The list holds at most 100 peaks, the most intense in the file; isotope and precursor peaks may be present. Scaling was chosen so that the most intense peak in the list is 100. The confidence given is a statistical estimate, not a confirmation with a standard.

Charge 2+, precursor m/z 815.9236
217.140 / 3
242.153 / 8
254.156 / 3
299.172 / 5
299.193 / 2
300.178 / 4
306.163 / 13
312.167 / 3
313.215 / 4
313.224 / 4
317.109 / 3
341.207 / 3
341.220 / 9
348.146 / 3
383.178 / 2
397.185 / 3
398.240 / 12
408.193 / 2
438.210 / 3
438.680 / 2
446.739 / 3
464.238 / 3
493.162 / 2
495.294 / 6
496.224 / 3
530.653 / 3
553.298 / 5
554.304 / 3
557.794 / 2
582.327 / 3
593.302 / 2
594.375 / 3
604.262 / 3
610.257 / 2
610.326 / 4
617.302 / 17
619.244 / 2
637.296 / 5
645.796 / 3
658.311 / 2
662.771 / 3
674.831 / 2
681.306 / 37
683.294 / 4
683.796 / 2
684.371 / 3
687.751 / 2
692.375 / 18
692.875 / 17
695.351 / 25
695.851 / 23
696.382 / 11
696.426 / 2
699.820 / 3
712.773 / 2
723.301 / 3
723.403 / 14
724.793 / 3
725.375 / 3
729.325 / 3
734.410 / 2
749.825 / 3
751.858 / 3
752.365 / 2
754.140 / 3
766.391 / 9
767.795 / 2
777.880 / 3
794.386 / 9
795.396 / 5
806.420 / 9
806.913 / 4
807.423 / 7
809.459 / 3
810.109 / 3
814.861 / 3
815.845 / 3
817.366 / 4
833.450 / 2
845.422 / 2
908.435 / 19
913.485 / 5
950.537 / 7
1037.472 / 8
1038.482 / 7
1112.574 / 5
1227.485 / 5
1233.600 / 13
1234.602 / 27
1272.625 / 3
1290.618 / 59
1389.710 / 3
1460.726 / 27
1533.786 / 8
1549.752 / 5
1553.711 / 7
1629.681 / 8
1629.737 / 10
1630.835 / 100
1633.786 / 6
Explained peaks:
m/z 306.163: y2
m/z 681.306: y5
m/z 794.386: y6
m/z 908.435: y7
m/z 1037.472: y8
m/z 1233.600: y10
m/z 617.302: y10^2
m/z 1290.618: y11
m/z 1389.710: y12
m/z 695.351: y12^2
m/z 1460.726: y13
m/z 766.391: y14^2
m/z 242.153: b3
m/z 341.220: b4
m/z 398.240: b5
m/z 495.294: b6
m/z 594.375: b7
m/z 723.403: b8
m/z 950.537: b10
m/z 1272.625: y11-H2O
m/z 637.296: y11-NH3^2
m/z 313.224: a4
m/z 1630.835: p
m/z 299.172: int(AAVG)
m/z 553.298: int(PVENL)
m/z 554.304: int(PVENL) 13C
m/z 695.851: y12^2 13C
m/z 795.396: y6 13C
m/z 1038.482: y8 13C
Assignment: VAAVGPVENLPDYMR 99%
Chemical formula: C72H115N19O22S

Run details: The protease used was trypsin. Spectra from timsTOF Pro.